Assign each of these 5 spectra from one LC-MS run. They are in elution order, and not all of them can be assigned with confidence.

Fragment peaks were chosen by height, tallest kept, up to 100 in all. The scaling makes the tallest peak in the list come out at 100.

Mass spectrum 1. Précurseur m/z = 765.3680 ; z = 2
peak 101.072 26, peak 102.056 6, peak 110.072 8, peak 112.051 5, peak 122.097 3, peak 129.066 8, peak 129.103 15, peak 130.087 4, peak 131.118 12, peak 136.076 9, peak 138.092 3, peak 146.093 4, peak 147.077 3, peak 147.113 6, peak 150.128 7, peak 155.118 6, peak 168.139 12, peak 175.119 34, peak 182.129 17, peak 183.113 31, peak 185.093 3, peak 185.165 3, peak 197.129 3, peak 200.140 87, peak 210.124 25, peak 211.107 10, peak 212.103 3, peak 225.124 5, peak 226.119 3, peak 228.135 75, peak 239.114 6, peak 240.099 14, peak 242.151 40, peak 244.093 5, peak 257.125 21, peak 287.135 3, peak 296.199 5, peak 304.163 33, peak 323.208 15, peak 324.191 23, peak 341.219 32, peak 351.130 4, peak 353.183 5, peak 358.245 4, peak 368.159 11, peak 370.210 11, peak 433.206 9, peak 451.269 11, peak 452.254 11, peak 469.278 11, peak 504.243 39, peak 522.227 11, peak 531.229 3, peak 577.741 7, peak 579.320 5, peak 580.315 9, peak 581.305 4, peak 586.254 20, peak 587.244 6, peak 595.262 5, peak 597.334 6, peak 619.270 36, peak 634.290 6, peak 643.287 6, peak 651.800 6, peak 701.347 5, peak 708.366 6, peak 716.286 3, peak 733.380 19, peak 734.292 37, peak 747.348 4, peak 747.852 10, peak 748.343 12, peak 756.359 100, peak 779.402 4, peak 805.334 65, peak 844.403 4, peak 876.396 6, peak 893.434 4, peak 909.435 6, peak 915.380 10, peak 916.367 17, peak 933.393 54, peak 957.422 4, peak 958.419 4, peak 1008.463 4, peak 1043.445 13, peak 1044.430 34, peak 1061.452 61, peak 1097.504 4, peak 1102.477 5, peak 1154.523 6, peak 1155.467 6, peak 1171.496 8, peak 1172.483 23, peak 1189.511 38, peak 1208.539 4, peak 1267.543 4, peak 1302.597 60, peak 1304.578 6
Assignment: QVLQQQADDAEER
Certainty: 99%
Close rivals: none
Molecular formula: C61H100N20O26
Explained peaks: 175.119: y1; 304.163: y2; 433.206: y3; 504.243: y4; 619.270: y5; 734.292: y6; 805.334: y7; 933.393: y8; 1061.452: y9; 531.229: y9^2+; 1189.511: y10; 595.262: y10^2+; 1302.597: y11; 651.800: y11^2+; 228.135: b2; 341.219: b3; 469.278: b4; 597.334: b5; 287.135: y2-NH3; 716.286: y6-H2O; 915.380: y8-H2O; 916.367: y8-NH3; 1043.445: y9-H2O; 1044.430: y9-NH3; 522.227: y9-H2O^2+; 1171.496: y10-H2O; 1172.483: y10-NH3; 586.254: y10-H2O^2+; 643.287: y11-NH3^2+; 210.124: b2-H2O; 211.107: b2-NH3; 323.208: b3-H2O; 324.191: b3-NH3; 451.269: b4-H2O; 452.254: b4-NH3; 580.315: b5-NH3; 708.366: b6-NH3; 779.402: b7-NH3; 101.072: a1; 200.140: a2; 756.359: p-H2O^2+; 242.151: int(LQ); 257.125: int(QQ); 370.210: int(LQQ); 102.056: imm. E

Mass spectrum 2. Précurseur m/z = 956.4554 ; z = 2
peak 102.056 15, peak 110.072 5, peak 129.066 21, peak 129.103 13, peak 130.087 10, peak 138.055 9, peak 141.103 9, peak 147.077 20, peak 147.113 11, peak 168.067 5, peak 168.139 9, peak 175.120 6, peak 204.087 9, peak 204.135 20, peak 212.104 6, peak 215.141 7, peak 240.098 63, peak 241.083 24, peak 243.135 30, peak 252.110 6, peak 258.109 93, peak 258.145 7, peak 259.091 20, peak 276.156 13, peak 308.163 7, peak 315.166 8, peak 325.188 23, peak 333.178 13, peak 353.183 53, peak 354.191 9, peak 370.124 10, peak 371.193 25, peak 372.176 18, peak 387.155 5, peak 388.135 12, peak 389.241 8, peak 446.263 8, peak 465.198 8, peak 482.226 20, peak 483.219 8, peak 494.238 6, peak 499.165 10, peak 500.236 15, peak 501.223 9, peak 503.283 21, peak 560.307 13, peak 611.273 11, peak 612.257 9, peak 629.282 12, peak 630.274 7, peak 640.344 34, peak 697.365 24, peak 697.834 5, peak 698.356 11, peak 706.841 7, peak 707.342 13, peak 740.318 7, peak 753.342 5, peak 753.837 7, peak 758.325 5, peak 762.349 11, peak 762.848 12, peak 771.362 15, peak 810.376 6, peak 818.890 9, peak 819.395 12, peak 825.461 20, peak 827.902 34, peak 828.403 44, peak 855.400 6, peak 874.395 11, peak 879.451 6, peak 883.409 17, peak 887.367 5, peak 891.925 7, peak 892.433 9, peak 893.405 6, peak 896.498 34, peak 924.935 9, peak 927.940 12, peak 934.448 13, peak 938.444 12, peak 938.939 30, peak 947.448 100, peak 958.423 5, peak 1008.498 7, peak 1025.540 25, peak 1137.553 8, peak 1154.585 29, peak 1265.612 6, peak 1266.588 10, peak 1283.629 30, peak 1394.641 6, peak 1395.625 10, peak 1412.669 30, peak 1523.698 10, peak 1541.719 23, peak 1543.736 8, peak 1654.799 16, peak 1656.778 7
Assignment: EQLEEEEEAKH[Carbamidomethyl]NLEK
Certainty: 45%
Close rivals: EQLEEEEEAK[Carbamidomethyl]HNLEK, probability 25%; EQLEEEEEAKHNLE[Carbamidomethyl]K, probability 5%
Localization is not certain.
Explained peaks, taking the likeliest candidate: 147.113: y1; 276.156: y2; 389.241: y3; 503.283: y4; 697.365: y5; 825.461: y6; 896.498: y7; 1025.540: y8; 1154.585: y9; 1283.629: y10; 1412.669: y11; 706.841: y11^2+; 1541.719: y12; 771.362: y12^2+; 1654.799: y13; 827.902: y13^2+; 891.925: y14^2+; 258.109: b2; 371.193: b3; 500.236: b4; 629.282: b5; 758.325: b6; 887.367: b7; 883.409: b14^2+; 129.103: y1-H2O; 130.087: y1-NH3; 258.145: y2-H2O; 1137.553: y9-NH3; 1265.612: y10-H2O; 697.834: y11-H2O^2+; 1523.698: y12-H2O; 762.848: y12-NH3^2+; 819.395: y13-NH3^2+; 240.098: b2-H2O; 241.083: b2-NH3; 353.183: b3-H2O; 482.226: b4-H2O; 611.273: b5-H2O; 612.257: b5-NH3; 740.318: b6-H2O; 874.395: b14-H2O^2+; 102.056: a1; 947.448: p-H2O^2+; 215.141: int(LE-CO); 243.135: int(LE); 370.124: int(EEE-H2O); 372.176: int(LEE); 388.135: int(EEE); 501.223: int(LEEE); 110.072: imm. H; 828.403: y13^2+ iso1; 892.433: y14^2+ iso1

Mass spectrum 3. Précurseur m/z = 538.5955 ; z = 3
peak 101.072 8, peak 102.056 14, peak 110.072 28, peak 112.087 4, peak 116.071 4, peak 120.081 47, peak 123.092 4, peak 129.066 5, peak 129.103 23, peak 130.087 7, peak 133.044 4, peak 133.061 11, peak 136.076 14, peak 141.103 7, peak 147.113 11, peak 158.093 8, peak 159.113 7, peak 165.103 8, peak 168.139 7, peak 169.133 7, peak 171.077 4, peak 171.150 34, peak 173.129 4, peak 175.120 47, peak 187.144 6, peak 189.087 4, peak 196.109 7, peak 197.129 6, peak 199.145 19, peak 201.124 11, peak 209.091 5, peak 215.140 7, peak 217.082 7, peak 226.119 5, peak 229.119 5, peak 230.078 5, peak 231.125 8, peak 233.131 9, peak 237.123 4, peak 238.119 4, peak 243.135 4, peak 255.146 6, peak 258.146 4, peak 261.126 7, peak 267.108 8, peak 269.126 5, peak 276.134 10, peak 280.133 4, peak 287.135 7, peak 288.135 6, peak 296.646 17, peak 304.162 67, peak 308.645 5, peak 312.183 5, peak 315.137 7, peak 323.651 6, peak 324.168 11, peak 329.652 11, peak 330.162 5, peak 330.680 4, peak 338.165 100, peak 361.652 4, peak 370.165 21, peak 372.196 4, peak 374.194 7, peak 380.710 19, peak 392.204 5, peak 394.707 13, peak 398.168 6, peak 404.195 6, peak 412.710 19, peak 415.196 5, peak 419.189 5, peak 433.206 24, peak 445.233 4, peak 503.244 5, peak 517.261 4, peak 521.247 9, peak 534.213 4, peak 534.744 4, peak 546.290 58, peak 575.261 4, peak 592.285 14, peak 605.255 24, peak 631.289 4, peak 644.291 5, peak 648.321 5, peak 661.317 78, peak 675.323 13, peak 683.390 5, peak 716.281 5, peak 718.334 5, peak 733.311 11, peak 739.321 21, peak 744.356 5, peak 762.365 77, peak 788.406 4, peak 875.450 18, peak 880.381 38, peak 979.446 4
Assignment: [Formyl]-NKHEAMITDLEER
Certainty: 40%
Close rivals: none
Explained peaks: 175.120: y1; 304.162: y2; 433.206: y3; 546.290: y4; 661.317: y5; 762.365: y6; 875.450: y7; 136.076: b2^2+; 269.126: b4^2+; 739.321: b6; 370.165: b6^2+; 534.744: b9^2+; 158.093: y1-NH3; 287.135: y2-NH3; 415.196: y3-H2O; 644.291: y5-NH3; 744.356: y6-H2O; 361.652: b6-NH3^2+; 102.056: imm. E; 110.072: imm. H; 112.087: imm. R-NH3

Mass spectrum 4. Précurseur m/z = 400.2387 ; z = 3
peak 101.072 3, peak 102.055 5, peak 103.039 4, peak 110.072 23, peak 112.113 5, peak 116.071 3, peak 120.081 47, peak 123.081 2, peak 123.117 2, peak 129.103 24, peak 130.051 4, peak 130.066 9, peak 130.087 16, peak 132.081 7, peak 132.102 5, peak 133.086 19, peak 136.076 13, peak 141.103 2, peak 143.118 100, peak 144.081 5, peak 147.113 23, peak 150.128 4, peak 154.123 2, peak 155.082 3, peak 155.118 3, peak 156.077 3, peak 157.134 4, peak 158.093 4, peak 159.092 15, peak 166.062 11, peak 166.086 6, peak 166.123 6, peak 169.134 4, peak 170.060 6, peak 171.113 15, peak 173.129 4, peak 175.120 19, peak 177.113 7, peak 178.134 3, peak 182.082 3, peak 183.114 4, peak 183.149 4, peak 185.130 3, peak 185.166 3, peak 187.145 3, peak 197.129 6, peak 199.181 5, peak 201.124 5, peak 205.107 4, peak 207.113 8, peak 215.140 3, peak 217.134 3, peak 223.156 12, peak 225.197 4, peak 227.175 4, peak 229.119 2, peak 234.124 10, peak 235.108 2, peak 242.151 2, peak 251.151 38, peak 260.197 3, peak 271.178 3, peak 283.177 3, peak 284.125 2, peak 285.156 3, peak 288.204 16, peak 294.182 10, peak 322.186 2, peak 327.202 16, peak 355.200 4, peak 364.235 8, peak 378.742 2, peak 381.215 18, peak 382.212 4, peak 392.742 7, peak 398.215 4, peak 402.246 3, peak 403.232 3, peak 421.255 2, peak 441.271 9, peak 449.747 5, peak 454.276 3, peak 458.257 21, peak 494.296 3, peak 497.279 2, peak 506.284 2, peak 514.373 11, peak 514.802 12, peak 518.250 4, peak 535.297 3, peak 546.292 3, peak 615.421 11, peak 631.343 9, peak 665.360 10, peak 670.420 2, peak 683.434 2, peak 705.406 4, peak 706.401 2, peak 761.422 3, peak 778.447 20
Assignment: GILHLGNISFK
Certainty: 99%
Close rivals: none
Molecular formula: C56H91N15O14 | Organism: Homo sapiens
Explained peaks: 147.113: y1; 294.182: y2; 381.215: y3; 494.296: y4; 665.360: y6; 778.447: y7; 458.257: y8^2+; 514.802: y9^2+; 171.113: b2; 421.255: b4; 705.406: b7; 129.103: y1-H2O; 130.087: y1-NH3; 761.422: y7-NH3; 449.747: y8-NH3^2+; 506.284: y9-NH3^2+; 143.118: a2; 173.129: int(IS-CO); 183.114: int(IS-H2O); 199.181: int(IL-CO); 201.124: int(IS); 207.113: int(SF-CO); 223.156: int(LH-CO); 227.175: int(IL); 235.108: int(SF); 251.151: int(LH); 285.156: int(LGN); 364.235: int(ILH); 110.072: imm. H; 120.081: imm. F

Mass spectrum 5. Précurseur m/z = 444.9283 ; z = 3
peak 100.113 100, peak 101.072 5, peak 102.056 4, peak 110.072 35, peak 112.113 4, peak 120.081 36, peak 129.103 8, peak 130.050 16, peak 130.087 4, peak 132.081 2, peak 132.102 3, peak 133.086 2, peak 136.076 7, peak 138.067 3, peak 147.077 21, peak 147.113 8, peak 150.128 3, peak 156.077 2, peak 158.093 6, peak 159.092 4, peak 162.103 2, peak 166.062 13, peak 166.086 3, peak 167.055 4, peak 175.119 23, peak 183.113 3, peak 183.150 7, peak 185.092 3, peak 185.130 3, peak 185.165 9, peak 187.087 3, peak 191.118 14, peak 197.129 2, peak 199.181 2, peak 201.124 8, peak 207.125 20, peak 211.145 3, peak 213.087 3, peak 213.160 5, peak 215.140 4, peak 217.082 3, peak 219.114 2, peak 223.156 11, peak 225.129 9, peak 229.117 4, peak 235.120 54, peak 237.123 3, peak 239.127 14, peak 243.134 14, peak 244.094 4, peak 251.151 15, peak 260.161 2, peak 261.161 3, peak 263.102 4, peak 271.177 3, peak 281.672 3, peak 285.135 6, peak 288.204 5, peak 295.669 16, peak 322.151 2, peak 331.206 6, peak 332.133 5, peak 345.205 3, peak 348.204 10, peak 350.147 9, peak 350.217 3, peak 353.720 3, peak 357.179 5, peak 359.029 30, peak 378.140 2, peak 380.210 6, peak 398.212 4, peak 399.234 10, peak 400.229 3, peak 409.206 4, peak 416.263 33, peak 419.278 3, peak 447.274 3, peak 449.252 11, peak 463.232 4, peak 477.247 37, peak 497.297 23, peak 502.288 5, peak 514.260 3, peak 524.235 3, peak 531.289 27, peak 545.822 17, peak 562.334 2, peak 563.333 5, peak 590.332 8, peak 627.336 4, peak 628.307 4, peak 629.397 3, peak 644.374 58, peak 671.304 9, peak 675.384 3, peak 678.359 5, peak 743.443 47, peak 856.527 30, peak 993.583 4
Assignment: unknown

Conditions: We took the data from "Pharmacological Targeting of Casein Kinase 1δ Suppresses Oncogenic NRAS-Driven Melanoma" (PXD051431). Sample origin: Homo sapiens. Sample details: strain: SK-MEL-103; material: cells; treatment: bait: FLAG-S-NRAS Q61R; extract: tandem affinity purification (anti-FLAG then S-protein). Proteins were subjected to digestion with trypsin. For these measurements the instrument was Q Exactive and fragmentation was done by HCD.